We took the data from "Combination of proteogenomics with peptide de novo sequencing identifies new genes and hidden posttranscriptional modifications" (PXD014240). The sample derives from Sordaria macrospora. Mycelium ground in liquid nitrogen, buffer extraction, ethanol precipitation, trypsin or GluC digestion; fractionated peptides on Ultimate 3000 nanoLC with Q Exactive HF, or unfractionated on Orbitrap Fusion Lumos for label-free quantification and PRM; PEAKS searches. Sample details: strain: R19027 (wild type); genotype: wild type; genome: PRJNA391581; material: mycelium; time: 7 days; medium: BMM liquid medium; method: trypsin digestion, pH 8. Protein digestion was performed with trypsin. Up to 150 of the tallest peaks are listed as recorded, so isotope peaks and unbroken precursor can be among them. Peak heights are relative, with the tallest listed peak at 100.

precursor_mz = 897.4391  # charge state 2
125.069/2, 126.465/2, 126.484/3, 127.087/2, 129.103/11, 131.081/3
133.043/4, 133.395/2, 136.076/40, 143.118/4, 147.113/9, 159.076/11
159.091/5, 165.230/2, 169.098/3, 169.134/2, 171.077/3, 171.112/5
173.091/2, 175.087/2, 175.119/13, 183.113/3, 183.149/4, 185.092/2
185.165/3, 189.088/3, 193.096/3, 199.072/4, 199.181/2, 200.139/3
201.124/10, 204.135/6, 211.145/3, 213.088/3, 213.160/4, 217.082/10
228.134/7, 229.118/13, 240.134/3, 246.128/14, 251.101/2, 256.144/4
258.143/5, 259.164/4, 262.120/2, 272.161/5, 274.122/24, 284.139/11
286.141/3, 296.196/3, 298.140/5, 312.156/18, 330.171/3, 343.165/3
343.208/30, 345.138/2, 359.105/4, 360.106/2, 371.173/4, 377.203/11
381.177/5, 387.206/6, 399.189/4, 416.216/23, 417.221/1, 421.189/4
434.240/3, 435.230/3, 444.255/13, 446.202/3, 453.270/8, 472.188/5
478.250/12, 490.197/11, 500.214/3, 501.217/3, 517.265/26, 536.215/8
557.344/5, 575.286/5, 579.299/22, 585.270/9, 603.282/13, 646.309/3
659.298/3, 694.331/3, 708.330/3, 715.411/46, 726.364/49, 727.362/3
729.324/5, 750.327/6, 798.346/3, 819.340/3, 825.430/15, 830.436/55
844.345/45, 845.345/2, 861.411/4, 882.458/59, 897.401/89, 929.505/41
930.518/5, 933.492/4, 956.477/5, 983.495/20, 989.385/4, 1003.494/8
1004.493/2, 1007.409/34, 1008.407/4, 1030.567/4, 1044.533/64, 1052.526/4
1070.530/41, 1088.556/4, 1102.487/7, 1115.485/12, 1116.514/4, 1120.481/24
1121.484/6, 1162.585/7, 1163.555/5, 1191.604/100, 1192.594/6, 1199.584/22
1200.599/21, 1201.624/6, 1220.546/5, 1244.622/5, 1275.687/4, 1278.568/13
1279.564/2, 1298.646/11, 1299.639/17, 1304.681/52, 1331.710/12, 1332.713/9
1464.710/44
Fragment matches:
175.119 → y1
343.208 → y3
444.255 → y4
557.344 → y5
715.411 → y7
830.436 → y8
929.505 → y9
1044.533 → y10
1191.604 → y11
1304.681 → y12
1464.710 → y13
217.082 → b2
330.171 → b3
490.197 → b4
603.282 → b5
199.072 → b2-H2O
312.156 → b3-H2O
472.188 → b4-H2O
585.270 → b5-H2O
189.088 → a2
575.286 → a5
272.161 → int GTL
387.206 → int IC[Carbamidomethyl]L
421.189 → int C[Carbamidomethyl]LF
536.215 → int C[Carbamidomethyl]LFD
133.043 → immonium C(cam)
Putative peptide: N[Deamidated]TIC[Carbamidomethyl]LFDVDGTLTPAR [99%]
Formula: C77H124N20O27S | Calculated mass: 1792.8666 Da | Precursor error: -1.6 ppm | Share of listed intensity explained: 36% | Bond coverage: 12 of 15 | Taxon: Sordaria macrospora | Order taken from the database: N1-T2, G10-T11, P14-A15